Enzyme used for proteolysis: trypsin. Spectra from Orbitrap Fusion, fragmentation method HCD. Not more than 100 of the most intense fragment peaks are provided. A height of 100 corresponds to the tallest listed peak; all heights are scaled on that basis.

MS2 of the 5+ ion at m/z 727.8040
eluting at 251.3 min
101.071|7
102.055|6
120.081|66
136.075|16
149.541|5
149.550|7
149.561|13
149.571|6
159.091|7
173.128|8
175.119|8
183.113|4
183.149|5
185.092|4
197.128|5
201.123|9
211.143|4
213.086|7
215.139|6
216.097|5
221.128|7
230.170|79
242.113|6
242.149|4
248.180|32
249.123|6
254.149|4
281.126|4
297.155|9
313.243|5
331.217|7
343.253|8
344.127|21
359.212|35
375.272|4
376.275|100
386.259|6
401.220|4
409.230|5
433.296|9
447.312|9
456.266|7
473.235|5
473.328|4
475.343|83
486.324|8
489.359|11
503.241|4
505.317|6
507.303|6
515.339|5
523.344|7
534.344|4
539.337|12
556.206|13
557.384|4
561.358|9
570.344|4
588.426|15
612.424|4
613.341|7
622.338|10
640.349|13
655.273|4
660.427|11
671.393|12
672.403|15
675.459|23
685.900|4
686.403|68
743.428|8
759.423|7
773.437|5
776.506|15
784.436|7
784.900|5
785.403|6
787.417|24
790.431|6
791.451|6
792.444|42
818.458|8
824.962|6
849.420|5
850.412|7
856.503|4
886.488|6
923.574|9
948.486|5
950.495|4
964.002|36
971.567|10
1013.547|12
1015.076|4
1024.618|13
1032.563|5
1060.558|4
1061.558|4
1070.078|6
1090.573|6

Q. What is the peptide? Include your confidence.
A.
1) (tmt)-EPPSFVQK(tmt)PDPMDVLTGTNVTFTSIVK(tmt) [secure, 99%]

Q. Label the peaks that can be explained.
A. Imm-Q (101.07) | Imm-E (102.06) | Imm-F (120.08) | VT-CO internal (173.13) | VT-H2O internal (183.11) | PS internal (185.09) | LT-H2O internal (197.13) | VT internal (201.12) | PD internal (213.09) | LT internal (215.14) | TN internal (216.10) | TF-CO internal (221.13) | whole tag (230.17) | TF internal (249.12) | a1 (331.22) | DPM internal (344.13) | b1 (359.21) | y1 (376.28) | b2 (456.27) | y2 (475.34) | QK(tmt) internal (486.32) | PDPMD internal (556.21) | K(tmt)PD internal (570.34) | y3 (588.43) | b4-H2O (622.34) | b4 (640.35) | PDPMDV internal (655.27) | y4 (675.46) | b8^2 (686.40) | a5 (759.42) | y5 (776.51) | b5 (787.42) | b10^2 (792.44) | b6 (886.49) | y6 (923.57) | b13^2 (964.00) | b14^2 (1013.55) | y7 (1024.62) | b15-NH3^2 (1061.56) | b15^2 (1070.08)

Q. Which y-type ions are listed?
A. y1, y2, y3, y4, y5, y6 and y7.

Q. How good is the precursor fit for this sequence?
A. The theoretical value, m/z 727.8060, yields a relative error of -2.8 ppm.

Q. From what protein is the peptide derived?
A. Titin (A0A480SN35), residues 3240 to 3266.

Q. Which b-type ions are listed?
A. b1, b2, b4, b5, b6, b8, b10, b13, b14 and b15.